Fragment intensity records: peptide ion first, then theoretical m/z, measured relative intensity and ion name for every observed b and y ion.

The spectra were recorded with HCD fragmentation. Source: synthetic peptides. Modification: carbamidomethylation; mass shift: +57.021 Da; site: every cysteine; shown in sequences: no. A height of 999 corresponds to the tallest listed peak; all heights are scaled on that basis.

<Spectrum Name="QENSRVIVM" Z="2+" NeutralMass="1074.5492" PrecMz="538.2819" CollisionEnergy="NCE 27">
<mz_values>150.058 249.127 258.108 308.146 357.680 372.151 414.222 463.756 615.284 617.380 704.412 714.353 818.455 827.437 926.505 947.498</mz_values>
<intensity_values>926 902 218 32 362 38 624 374 58 63 118 340 671 999 392 169</intensity_values>
<ion>"y(1)" "y(2)" "b(2)" "b(5)++" "b(6)++" "b(3)" "b(7)++" "b(8)++" "b(5)" "y(5)" "y(6)" "b(6)" "y(7)" "b(7)" "b(8)" "y(8)"</ion>
</Spectrum>

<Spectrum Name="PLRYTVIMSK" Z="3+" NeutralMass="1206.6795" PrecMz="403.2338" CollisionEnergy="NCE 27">
<mz_values>147.113 184.126 211.144 234.145 239.638 265.658 316.182 365.185 365.716 367.245 422.258 478.269 499.279 531.294 555.821 577.338 631.356 678.385 730.425 841.449 843.509 974.549</mz_values>
<intensity_values>283 27 21 537 65 34 289 535 184 76 109 526 213 28 999 115 395 32 642 21 327 42</intensity_values>
<ion>"y(1)" "b(3)++" "b(2)" "y(2)" "y(4)++" "b(4)++" "b(5)++" "y(3)" "b(6)++" "b(3)" "b(7)++" "y(4)" "y(8)++" "b(9)++" "y(9)++" "y(5)" "b(5)" "y(6)" "b(6)" "y(7)" "b(7)" "b(8)"</ion>
</Spectrum>

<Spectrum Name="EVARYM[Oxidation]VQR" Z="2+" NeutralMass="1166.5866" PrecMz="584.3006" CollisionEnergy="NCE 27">
<mz_values>175.119 229.118 402.246 456.257 519.779 712.345 865.424 993.482</mz_values>
<intensity_values>805 122 126 223 999 252 218 485</intensity_values>
<ion>"y(1)" "b(2)" "y(3)" "b(4)" "y(8)++" "y(5)" "b(7)" "b(8)"</ion>
</Spectrum>

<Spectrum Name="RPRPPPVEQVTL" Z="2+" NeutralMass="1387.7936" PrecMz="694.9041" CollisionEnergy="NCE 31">
<mz_values>233.150 254.161 410.262 465.269 529.299 578.833 629.357 979.546 1135.647</mz_values>
<intensity_values>208 347 359 650 999 599 459 294 213</intensity_values>
<ion>"y(2)" "b(2)" "b(3)" "b(8)++" "b(9)++" "b(10)++" "b(11)++" "y(9)" "y(10)"</ion>
</Spectrum>

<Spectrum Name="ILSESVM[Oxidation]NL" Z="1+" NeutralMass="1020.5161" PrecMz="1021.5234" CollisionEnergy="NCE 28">
<mz_values>227.175 246.145 314.207 393.180 443.250 492.249 530.282 579.281 629.350 708.323 776.386 795.355 890.429 908.439</mz_values>
<intensity_values>102 59 57 999 107 238 134 199 292 85 229 218 195 50</intensity_values>
<ion>"b(2)" "y(2)" "b(3)" "y(3)" "b(4)" "y(4)" "b(5)" "y(5)" "b(6)" "y(6)" "b(7)" "y(7)" "b(8)" "y(8)"</ion>
</Spectrum>

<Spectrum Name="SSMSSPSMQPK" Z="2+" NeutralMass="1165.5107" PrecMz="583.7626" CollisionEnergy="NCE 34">
<mz_values>147.113 175.071 244.166 306.112 344.178 372.224 387.694 393.144 503.265 590.297 687.349 774.381 861.413 992.454</mz_values>
<intensity_values>92 257 384 79 146 87 32 43 66 114 999 415 784 192</intensity_values>
<ion>"y(1)" "b(2)" "y(2)" "b(3)" "y(6)++" "y(3)" "y(7)++" "b(4)" "y(4)" "y(5)" "y(6)" "y(7)" "y(8)" "y(9)"</ion>
</Spectrum>

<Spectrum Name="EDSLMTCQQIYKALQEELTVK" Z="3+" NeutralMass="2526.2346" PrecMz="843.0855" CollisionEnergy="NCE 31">
<mz_values>147.113 245.077 246.181 332.109 347.229 445.193 460.313 576.233 579.840 589.356 661.372 717.914 718.398 781.943 845.972 846.457 925.988 959.541 976.512 1030.578 1042.032 1098.574 1142.090 1158.673 1199.603 1321.736 1434.820 1562.879</mz_values>
<intensity_values>303 385 216 525 328 112 201 50 90 176 99 35 236 75 140 397 433 301 999 610 771 142 118 286 39 385 127 49</intensity_values>
<ion>"y(1)" "b(2)" "y(2)" "b(3)" "y(3)" "b(4)" "y(4)" "b(5)" "y(10)++" "y(5)" "y(11)++" "y(12)++" "y(6)" "y(13)++" "y(14)++" "y(7)" "y(15)++" "y(8)" "y(16)++" "y(9)" "y(17)++" "y(18)++" "y(19)++" "y(10)" "y(20)++" "y(11)" "y(12)" "y(13)"</ion>
</Spectrum>